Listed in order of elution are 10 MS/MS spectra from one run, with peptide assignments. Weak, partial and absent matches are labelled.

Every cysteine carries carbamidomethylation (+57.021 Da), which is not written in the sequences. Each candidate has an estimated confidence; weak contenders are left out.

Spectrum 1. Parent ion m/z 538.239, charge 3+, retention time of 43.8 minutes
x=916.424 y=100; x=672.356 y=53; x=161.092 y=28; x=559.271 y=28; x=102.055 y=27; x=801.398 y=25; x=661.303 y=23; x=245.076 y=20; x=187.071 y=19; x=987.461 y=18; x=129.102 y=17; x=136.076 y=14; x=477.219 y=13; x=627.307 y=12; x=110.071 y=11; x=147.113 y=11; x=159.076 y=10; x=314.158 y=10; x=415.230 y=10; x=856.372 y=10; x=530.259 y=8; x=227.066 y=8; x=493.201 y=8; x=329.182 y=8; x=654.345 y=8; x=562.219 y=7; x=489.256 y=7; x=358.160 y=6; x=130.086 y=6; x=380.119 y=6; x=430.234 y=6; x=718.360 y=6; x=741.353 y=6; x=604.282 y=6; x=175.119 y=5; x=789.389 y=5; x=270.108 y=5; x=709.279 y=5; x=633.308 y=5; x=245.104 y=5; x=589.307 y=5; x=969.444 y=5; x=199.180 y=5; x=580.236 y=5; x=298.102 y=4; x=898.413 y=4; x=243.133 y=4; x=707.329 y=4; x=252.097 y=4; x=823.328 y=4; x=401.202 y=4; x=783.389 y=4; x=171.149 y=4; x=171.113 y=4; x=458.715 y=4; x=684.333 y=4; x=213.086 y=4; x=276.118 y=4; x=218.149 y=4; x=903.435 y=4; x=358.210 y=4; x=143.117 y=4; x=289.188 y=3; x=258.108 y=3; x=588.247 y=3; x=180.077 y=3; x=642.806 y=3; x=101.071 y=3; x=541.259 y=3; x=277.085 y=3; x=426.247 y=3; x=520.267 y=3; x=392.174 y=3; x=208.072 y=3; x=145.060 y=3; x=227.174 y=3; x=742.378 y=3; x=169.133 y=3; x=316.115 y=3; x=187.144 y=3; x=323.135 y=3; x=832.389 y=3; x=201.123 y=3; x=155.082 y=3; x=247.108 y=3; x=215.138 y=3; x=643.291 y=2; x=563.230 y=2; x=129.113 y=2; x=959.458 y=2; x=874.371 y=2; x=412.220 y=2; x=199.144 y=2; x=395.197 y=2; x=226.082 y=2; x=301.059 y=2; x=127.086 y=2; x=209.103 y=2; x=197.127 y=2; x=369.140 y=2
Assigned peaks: -
Putative peptide: unassigned
Neutral mass: 1611.695 Da
Some peaks fit a peptide that may have been co-isolated: KAETEIEDAA (2+), giving 161.092 -> y2; 276.118 -> y3; 329.182 -> b3; 559.271 -> b5; 672.356 -> b6; 801.398 -> b7; 916.424 -> b8; 987.461 -> b9

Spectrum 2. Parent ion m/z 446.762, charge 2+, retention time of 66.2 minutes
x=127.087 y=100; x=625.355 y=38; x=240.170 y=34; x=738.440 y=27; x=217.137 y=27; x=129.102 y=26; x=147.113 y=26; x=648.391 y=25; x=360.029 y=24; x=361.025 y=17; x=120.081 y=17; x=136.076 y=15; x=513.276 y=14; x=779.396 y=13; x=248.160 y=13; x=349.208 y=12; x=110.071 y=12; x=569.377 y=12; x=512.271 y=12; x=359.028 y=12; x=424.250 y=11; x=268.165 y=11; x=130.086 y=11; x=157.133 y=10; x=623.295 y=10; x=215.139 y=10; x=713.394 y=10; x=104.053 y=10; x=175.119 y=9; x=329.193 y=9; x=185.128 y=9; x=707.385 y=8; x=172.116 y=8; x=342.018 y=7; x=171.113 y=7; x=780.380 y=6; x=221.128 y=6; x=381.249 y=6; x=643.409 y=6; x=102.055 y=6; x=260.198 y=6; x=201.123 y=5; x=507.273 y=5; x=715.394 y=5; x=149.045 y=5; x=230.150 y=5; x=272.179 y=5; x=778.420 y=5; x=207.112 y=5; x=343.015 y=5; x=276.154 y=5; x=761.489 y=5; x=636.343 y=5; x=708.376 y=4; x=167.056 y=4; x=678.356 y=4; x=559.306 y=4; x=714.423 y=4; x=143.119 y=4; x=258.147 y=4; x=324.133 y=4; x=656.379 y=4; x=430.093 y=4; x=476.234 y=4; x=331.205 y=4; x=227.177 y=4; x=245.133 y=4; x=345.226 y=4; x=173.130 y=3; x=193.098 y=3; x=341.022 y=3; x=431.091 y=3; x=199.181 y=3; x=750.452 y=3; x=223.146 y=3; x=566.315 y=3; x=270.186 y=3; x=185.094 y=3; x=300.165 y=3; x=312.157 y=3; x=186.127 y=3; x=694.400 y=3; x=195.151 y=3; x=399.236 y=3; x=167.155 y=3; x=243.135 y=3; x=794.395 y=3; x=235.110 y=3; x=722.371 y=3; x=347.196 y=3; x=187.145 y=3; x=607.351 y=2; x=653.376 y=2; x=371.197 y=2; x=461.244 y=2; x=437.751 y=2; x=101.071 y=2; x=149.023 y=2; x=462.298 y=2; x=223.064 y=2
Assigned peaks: 147.113 -> y1; 260.198 -> y2; 462.298 -> y4; 648.391 -> y6; 761.489 -> y7; 381.249 -> y7(2+); 245.133 -> b2; 129.102 -> y1-H2O; 130.086 -> y1-NH3; 272.179 -> y5-H2O(2+); 217.137 -> a2; 437.751 -> parent-H2O(2+); 104.053 -> immonium M
Putative peptide: MISVTTLK
Probability correct: 55%
Neutral mass: 891.509 Da

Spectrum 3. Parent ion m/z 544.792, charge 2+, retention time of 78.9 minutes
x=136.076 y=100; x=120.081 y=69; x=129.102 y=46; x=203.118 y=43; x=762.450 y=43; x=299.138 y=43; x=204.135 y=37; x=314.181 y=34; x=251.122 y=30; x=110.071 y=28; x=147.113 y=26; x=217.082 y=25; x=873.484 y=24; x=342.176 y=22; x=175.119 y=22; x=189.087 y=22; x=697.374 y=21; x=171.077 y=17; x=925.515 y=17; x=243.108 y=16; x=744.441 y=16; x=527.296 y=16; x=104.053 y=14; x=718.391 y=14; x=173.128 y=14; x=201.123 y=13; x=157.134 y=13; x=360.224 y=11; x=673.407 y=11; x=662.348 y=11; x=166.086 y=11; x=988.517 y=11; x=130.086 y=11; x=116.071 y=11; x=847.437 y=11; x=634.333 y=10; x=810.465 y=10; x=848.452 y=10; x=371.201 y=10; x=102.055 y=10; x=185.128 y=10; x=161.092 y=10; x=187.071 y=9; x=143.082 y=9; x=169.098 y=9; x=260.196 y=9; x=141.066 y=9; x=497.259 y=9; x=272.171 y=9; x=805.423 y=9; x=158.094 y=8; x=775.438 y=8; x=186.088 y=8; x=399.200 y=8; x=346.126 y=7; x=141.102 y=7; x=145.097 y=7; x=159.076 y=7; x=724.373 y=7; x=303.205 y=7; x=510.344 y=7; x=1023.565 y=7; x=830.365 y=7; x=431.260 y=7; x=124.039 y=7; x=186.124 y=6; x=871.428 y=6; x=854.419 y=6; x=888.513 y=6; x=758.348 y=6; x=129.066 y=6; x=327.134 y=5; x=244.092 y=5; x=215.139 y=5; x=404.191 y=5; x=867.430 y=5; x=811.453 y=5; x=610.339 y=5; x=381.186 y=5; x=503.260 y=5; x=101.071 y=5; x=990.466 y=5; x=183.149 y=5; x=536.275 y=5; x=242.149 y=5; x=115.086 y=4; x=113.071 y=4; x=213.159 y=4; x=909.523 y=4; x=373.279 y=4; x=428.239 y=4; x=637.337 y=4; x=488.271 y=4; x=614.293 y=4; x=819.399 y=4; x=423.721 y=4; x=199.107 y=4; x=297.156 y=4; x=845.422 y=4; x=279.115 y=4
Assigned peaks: 147.113 -> y1; 260.196 -> y2; 762.450 -> y7; 925.515 -> y8; 327.134 -> b2; 129.102 -> y1-H2O; 130.086 -> y1-NH3; 299.138 -> a2; 536.275 -> parent-NH3(2+); 404.191 -> internal-GQFA; 101.071 -> immonium Q; 120.081 -> immonium F; 136.076 -> immonium Y
Putative peptide: YYGQFAVLK
Probability correct: 60%
Neutral mass: 1087.569 Da
Looks chimeric with: FMSTADETMHNVISLNAHR (4+), giving 175.119 -> y1; 279.115 -> b2; 497.259 -> y4; 610.339 -> y5; 697.374 -> y6; 909.523 -> y8; 1023.565 -> y9

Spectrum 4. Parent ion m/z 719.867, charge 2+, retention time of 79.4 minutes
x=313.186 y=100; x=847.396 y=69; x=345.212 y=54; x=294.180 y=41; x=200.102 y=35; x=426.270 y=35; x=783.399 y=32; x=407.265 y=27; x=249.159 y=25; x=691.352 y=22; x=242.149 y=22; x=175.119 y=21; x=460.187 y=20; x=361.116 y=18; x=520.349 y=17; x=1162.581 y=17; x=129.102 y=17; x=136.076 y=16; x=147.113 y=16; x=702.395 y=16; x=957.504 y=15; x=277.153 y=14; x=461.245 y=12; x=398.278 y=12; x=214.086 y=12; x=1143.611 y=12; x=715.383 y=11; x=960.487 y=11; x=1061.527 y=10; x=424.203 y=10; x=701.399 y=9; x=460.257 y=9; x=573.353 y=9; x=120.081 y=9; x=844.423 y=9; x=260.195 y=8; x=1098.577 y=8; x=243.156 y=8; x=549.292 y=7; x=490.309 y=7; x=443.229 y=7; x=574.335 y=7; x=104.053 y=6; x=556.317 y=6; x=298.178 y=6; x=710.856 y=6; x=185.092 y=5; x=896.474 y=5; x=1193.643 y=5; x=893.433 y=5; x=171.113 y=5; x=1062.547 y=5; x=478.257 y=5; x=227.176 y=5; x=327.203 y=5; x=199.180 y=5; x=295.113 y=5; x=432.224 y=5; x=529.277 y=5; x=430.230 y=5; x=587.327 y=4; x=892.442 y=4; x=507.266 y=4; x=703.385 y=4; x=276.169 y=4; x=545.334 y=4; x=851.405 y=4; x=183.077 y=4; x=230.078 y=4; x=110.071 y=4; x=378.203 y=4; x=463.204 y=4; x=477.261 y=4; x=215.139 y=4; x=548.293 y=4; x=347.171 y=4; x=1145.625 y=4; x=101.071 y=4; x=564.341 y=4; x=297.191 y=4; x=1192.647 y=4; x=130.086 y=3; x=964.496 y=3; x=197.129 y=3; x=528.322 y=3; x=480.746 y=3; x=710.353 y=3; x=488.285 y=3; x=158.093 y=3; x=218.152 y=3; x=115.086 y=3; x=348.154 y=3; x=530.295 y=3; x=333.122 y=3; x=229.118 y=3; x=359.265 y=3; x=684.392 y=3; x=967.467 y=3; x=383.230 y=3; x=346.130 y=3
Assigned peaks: 175.119 -> y1; 488.285 -> y4; 847.396 -> y7; 424.203 -> y7(2+); 960.487 -> y8; 480.746 -> y8(2+); 1061.527 -> y9; 1162.581 -> y10; 277.153 -> b2; 378.203 -> b3; 158.093 -> y1-NH3; 783.399 -> y7-CH4SO; 1098.577 -> y10-CH4SO; 461.245 -> b4-H2O; 574.335 -> b5-H2O; 249.159 -> a2; 710.856 -> parent-H2O(2+); 104.053 -> immonium M; 136.076 -> immonium Y
Putative peptide: LYTTLPM[+15.9949]DEIAR
Probability correct: 85%
Molecular formula: C63H103N15O21S | Bond coverage: 6 of 11 | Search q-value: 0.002 | Neutral mass: 1437.719 Da

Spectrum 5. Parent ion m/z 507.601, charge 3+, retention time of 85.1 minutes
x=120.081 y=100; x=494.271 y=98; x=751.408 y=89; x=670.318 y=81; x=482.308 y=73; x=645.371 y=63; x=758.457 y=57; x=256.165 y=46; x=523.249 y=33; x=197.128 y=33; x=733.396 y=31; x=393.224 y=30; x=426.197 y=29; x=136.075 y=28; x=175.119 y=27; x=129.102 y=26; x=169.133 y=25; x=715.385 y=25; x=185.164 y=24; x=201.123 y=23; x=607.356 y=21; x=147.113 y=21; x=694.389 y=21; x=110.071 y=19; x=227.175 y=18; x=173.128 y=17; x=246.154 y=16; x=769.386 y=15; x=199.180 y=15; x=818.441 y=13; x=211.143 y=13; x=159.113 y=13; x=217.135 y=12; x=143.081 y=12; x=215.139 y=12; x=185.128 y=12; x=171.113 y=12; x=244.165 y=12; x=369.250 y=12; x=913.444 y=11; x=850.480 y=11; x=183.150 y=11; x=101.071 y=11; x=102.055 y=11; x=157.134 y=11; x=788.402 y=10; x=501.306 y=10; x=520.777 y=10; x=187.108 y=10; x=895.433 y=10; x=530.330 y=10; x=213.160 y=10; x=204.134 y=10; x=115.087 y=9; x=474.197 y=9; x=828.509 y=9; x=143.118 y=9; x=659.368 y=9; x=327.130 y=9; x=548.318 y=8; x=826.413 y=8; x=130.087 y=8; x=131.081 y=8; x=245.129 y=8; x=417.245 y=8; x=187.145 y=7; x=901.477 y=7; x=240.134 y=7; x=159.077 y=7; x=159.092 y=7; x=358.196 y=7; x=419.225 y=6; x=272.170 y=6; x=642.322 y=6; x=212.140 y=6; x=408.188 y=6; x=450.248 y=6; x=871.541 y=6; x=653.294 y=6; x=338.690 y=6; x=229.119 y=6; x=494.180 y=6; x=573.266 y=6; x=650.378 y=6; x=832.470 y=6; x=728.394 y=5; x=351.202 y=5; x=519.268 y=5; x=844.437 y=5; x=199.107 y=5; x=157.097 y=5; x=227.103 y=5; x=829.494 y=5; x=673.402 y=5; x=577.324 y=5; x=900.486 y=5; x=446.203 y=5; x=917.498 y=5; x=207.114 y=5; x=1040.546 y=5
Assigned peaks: 147.113 -> y1; 659.368 -> y5; 788.402 -> y6; 185.128 -> b2; 419.225 -> b4; 338.690 -> b6(2+); 733.396 -> b7; 129.102 -> y1-H2O; 130.087 -> y1-NH3; 715.385 -> b7-H2O; 358.196 -> b7-H2O(2+); 157.134 -> a2; 102.055 -> immonium E; 136.075 -> immonium Y
Putative peptide: AIYAEKGEPCRVK
Probability correct: 35%
Neutral mass: 1519.781 Da

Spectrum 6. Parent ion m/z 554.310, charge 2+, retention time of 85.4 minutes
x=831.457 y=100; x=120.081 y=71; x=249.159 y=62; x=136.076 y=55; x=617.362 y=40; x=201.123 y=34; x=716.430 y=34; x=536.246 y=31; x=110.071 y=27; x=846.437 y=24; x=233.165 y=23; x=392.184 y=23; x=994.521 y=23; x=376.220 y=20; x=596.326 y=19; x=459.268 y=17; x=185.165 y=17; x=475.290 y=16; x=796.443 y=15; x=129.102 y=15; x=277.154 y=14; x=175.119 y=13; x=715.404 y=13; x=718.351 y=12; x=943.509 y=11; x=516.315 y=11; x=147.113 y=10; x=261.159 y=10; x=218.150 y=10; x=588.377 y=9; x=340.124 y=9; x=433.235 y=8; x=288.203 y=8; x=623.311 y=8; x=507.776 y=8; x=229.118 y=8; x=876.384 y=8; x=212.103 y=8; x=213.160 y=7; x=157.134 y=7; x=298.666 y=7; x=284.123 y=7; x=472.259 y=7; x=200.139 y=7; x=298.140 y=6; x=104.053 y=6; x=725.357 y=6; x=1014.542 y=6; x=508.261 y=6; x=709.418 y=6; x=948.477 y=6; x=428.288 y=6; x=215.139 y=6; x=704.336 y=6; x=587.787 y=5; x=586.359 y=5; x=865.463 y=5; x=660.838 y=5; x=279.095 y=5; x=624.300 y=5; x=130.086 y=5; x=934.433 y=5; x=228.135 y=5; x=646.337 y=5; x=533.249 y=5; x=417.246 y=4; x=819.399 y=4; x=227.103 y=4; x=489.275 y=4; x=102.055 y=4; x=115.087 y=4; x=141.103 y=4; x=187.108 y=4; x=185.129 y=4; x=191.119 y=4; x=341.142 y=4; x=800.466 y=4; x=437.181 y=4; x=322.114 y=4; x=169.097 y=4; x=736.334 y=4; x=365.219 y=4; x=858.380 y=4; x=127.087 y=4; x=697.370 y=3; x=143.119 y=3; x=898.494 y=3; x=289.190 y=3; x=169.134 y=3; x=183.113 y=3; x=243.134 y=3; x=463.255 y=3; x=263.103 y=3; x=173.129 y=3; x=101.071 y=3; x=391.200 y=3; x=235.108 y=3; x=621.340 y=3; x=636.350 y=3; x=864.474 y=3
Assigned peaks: 175.119 -> y1; 288.203 -> y2; 417.246 -> y3; 516.315 -> y4; 617.362 -> y5; 716.430 -> y6; 831.457 -> y7; 994.521 -> y8; 277.154 -> b2; 392.184 -> b3; 249.159 -> a2; 102.055 -> immonium E; 136.076 -> immonium Y
Putative peptide: LYDVTVELR
Probability correct: 45%
Could also be: LYDVTVEIR - 45%
The sequence fits with Ile and with Leu.
Neutral mass: 1106.605 Da
Looks chimeric with: DSHPVPADGPNLAFSLHGINR (4+), giving 340.124 -> b3; 437.181 -> b4; 459.268 -> y4; 536.246 -> b5; 596.326 -> y5; 704.336 -> b7; 796.443 -> y7; 876.384 -> b9; 943.509 -> y8; 1014.542 -> y9

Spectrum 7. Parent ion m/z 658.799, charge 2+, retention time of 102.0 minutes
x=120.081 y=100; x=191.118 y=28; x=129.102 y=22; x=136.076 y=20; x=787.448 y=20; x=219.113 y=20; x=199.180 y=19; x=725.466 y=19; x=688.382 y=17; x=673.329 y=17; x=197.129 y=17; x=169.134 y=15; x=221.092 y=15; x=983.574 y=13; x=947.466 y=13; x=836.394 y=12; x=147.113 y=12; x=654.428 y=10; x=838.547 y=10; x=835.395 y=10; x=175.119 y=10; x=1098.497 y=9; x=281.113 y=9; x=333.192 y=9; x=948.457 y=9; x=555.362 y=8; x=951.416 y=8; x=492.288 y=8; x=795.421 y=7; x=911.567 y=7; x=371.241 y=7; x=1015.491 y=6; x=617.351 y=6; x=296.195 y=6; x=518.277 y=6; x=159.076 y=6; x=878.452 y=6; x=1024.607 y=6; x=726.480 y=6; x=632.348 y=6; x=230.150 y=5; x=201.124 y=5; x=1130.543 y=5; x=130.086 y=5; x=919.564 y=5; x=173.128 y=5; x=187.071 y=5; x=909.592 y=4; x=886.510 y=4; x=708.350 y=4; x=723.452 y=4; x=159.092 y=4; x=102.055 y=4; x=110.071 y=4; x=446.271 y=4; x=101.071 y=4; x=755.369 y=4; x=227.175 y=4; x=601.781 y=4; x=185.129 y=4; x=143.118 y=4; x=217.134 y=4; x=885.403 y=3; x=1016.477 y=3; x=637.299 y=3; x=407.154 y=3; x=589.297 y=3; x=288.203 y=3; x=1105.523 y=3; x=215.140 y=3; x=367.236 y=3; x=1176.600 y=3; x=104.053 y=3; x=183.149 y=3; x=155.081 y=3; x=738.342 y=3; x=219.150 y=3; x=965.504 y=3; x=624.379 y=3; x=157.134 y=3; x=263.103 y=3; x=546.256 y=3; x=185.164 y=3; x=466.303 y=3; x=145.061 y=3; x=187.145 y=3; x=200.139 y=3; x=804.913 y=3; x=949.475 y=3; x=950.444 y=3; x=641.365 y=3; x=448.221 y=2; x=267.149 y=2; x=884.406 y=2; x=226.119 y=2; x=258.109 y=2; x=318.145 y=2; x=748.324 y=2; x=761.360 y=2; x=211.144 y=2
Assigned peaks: -
Putative peptide: unknown
Neutral mass: 1315.583 Da
Some peaks fit a peptide that may have been co-isolated: YGADALAVAIPVR (2+), giving 175.119 -> y1; 221.092 -> b2; 371.241 -> y3; 407.154 -> b4; 555.362 -> y5; 654.428 -> y6; 725.466 -> y7; 838.547 -> y8; 909.592 -> y9

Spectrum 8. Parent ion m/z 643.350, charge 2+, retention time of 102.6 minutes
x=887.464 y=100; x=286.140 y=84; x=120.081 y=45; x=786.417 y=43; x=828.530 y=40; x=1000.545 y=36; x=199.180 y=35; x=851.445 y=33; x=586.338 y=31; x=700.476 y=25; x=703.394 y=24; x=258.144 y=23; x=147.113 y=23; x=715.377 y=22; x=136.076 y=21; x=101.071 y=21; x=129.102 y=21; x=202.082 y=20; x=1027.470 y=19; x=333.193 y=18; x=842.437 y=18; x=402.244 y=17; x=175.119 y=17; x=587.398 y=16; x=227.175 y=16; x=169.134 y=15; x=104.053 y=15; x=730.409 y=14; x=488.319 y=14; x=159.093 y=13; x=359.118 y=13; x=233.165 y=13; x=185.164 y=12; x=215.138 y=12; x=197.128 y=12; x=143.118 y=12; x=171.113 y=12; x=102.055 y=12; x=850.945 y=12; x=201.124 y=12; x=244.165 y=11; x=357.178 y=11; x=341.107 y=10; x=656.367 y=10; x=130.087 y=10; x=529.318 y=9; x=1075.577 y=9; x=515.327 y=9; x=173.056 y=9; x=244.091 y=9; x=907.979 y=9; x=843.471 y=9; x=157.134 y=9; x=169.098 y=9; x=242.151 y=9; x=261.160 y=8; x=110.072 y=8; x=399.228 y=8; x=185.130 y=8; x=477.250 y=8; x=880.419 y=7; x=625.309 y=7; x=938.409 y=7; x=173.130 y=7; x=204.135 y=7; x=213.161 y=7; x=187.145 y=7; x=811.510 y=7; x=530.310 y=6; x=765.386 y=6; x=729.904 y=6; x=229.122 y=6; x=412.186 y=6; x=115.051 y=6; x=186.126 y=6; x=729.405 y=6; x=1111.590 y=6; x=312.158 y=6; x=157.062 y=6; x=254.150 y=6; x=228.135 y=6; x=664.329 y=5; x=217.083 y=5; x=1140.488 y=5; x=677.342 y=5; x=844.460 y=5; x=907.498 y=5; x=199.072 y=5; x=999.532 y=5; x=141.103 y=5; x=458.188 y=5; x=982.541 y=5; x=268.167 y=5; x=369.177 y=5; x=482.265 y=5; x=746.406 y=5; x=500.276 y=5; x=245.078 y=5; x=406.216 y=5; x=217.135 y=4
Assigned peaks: 147.113 -> y1; 333.193 -> y2; 529.318 -> y4; 586.338 -> y5; 715.377 -> y6; 786.417 -> y7; 887.464 -> y8; 1000.545 -> y9; 173.056 -> b2; 286.140 -> b3; 399.228 -> b4; 500.276 -> b5; 129.102 -> y1-H2O; 130.087 -> y1-NH3; 982.541 -> y9-H2O; 482.265 -> b5-H2O; 258.144 -> a3; 254.150 -> internal-GPV; 102.055 -> immonium E; 159.093 -> immonium W
Putative peptide: DGLLTAEGPVWK
Probability correct: 90%
Molecular formula: C59H92N14O18 | Bond coverage: 9 of 11 | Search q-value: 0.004 | Neutral mass: 1284.685 Da
Looks chimeric with: EDNVQLVSLLR (2+), giving 175.119 -> y1; 245.078 -> b2; 359.118 -> b3; 458.188 -> b4; 488.319 -> y4; 700.476 -> y6; 828.530 -> y7

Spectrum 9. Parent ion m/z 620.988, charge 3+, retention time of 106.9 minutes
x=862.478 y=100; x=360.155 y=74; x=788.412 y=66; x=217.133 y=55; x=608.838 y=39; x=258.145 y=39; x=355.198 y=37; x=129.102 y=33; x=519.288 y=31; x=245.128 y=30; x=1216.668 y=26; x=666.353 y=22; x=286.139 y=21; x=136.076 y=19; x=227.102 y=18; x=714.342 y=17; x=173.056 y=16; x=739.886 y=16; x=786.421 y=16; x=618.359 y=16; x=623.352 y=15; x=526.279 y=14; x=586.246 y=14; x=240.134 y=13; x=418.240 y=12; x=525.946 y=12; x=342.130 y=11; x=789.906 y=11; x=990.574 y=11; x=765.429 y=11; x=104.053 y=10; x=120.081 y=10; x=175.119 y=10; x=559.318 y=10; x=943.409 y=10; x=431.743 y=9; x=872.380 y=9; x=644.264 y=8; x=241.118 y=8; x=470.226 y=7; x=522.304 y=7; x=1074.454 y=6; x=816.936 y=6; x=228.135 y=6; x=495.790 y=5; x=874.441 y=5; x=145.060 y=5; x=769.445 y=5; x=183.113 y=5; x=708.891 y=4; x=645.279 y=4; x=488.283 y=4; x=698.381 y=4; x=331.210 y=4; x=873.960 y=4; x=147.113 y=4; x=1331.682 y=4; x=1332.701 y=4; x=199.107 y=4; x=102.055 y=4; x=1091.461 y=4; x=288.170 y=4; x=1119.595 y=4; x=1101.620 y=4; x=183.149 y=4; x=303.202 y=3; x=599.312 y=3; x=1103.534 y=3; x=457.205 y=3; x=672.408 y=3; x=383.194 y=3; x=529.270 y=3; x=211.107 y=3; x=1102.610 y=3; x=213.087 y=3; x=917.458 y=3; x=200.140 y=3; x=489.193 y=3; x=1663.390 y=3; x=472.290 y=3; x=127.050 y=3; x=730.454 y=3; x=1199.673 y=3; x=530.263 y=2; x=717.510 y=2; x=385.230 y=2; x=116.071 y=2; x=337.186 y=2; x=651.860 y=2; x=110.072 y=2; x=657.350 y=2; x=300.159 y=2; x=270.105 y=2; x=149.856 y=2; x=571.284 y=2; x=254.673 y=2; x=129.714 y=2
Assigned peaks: -
Putative peptide: unidentified
Neutral mass: 1859.942 Da
Some peaks fit a peptide that may have been co-isolated: ERDNEIDAMYTSLFR (3+), giving 175.119 -> y1; 522.304 -> y4; 623.352 -> y5; 644.264 -> b5; 872.380 -> b7; 917.458 -> y7; 943.409 -> b8; 1074.454 -> b9

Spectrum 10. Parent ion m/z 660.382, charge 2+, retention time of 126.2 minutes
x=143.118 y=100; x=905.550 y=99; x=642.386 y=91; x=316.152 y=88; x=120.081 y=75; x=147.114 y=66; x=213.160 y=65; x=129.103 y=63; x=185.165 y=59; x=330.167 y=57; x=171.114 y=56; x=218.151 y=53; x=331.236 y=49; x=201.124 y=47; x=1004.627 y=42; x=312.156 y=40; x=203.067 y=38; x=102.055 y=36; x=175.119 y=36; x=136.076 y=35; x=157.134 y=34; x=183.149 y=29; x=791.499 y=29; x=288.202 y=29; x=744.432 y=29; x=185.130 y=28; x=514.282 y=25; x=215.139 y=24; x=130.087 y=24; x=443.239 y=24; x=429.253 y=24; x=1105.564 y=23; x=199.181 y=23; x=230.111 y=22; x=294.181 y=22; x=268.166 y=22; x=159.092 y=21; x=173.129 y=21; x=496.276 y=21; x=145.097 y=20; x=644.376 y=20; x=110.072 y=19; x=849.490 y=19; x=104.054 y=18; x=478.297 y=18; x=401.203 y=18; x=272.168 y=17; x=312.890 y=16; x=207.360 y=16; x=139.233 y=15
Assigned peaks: 147.114 -> y1; 294.181 -> y2; 478.297 -> y4; 791.499 -> y7; 905.550 -> y8; 1004.627 -> y9; 203.067 -> b2; 316.152 -> b3; 129.103 -> y1-H2O; 130.087 -> y1-NH3; 120.081 -> immonium F
Putative peptide: SDLVNTLVAIFK
Probability correct: 98%
Molecular formula: C61H102N14O18 | Bond coverage: 7 of 11 | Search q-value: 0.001 | Neutral mass: 1318.749 Da

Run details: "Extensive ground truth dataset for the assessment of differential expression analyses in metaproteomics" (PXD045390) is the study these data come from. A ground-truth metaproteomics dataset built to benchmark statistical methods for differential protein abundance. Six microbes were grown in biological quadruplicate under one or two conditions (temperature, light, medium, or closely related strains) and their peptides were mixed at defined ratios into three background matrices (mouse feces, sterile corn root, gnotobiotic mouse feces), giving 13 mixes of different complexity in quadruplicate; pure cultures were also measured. Digestion: trypsin. Note that the data were acquired on Orbitrap Exploris 480 with HCD fragmentation.